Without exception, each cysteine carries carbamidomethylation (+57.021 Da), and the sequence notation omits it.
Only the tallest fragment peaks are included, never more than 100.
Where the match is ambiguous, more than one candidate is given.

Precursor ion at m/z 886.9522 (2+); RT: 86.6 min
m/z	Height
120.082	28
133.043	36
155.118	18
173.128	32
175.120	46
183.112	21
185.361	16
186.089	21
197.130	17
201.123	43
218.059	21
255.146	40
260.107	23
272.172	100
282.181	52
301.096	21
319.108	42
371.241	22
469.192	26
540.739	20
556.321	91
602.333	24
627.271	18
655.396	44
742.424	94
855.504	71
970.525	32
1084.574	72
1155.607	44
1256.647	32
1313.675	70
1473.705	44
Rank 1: LSVCGTANDLSVGGAVPR
Match confidence: near certain
Modifications: only the fixed ones
Elemental formula: C73H125N23O26S
Monoisotopic mass: 1771.8887 Da
Intensity explained: 88%
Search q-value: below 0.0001
Protein match: Hydrogenase formation protein (hypE, B4F2X6)
Position in protein: 78-95
Protein's organism: Proteus mirabilis
Neutral mass: 1771.890 Da
Stretches of unproven order: L1-S2, G13-A15
Peak labels:
175.120 y1
272.172 y2
371.241 y3
556.321 y6
655.396 y7
742.424 y8
855.504 y9
970.525 y10
1084.574 y11
1155.607 y12
1256.647 y13
1313.675 y14
1473.705 y15
201.123 b2
255.146 y2-NH3
183.112 b2-H2O
282.181 b3-H2O
173.128 a2
186.089 int AN
197.130 int VP
218.059 int CG
260.107 int VC
301.096 int CGT-H2O
319.108 int CGT
133.043 imm(C(cam))

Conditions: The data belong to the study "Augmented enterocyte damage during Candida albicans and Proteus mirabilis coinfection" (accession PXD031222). Species listed for the study: Candida albicans and Proteus mirabilis HI4320. Recorded for this sample: strain: HI4320; medium: KBM cell culture medium; treatment: none (unconditioned medium); time: 5 h. Digestion was done with trypsin. Recorded on Q Exactive HF.